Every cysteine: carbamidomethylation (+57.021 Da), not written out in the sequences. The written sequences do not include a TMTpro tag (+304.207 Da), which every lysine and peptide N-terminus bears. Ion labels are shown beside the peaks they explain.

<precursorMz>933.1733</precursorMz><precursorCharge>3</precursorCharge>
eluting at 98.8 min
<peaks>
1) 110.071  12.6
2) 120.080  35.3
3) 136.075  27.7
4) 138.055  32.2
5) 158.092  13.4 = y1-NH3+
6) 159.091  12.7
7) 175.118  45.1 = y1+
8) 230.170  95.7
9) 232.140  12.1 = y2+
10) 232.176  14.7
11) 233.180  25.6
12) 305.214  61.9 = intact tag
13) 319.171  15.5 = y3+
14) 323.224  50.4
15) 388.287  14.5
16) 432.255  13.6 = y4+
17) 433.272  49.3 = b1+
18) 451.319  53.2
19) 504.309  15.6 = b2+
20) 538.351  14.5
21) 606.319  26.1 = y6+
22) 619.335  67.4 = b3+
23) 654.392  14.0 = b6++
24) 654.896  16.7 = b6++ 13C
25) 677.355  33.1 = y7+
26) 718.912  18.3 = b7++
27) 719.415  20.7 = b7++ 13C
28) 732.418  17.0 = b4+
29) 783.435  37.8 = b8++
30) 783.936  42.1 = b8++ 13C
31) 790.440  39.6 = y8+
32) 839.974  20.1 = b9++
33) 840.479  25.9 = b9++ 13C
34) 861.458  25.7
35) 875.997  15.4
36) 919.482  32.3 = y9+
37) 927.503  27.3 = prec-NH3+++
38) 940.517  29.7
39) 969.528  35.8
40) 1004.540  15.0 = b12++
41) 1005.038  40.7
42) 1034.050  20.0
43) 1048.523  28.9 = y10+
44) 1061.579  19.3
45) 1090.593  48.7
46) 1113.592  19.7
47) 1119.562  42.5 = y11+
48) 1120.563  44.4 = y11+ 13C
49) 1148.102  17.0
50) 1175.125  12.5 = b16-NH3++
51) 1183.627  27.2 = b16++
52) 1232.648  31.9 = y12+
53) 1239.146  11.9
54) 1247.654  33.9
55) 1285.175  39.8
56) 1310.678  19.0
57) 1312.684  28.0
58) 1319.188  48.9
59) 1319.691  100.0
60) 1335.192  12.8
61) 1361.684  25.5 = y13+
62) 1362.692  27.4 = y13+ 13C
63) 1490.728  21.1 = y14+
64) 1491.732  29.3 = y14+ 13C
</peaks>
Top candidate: QADLE[+14.0157]KEELAEELASSLSGR
ID confidence: moderate, 80%
Could also be: QADLEKE[+14.0157]ELAEELASSLSGR [very weak, 10%]
The fragments leave the site open.
Protein match: Myosin-11 (MYH11, P35749)
Protein's organism: Homo sapiens

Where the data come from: The sample originates from Homo sapiens. Digestion enzyme: trypsin. These are HCD spectra acquired on Orbitrap Exploris 480.